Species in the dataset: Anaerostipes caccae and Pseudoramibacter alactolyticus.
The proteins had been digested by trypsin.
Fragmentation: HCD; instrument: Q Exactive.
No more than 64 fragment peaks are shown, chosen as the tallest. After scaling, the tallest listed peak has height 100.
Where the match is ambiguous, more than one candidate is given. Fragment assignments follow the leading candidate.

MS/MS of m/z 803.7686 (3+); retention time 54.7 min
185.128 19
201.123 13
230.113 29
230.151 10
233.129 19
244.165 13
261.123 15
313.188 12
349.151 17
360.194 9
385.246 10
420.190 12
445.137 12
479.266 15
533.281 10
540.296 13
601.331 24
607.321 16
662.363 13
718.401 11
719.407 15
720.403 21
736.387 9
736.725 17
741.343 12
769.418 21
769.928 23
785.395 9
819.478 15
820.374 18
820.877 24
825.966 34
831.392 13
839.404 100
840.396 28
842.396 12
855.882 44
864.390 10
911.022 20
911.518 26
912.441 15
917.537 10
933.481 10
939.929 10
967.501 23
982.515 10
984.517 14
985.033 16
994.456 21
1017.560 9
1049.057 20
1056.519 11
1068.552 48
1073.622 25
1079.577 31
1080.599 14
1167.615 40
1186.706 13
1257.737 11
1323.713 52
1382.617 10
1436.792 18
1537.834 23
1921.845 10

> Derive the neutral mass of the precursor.
M = (m/z − 1.00728) × 3 = 2408.284 Da.

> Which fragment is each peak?
y7 839.404 | y8 +K 967.501 | y9 +T 1068.552 | y10 +V 1167.615 | y12 +GV 1323.713 | y12 2+ 662.363 | y13 +I 1436.792 | y14 +T 1537.834 | y14 2+ 769.418 | y15 2+ +L 825.966 | y17 2+ +GI 911.022 | y18 2+ +M(ox) 984.517 | y19 2+ +E 1049.057 | b2 +IA 185.128 | b3 +Q 313.188 | internal-GILT 385.246 | y17 2+ isotope 911.518

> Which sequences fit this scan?
IAQEM(ox)GILTIGVVTKPFSFEGR (0.99)

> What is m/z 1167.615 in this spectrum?
m/z: 1167.615 | Ion: y10 | Description: the last 10 residues (VTKPFSFEGR), charge 1+

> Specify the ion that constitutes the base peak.
The ion y7 accounts for m/z 839.404: the last 7 residues (PFSFEGR), charge 1+.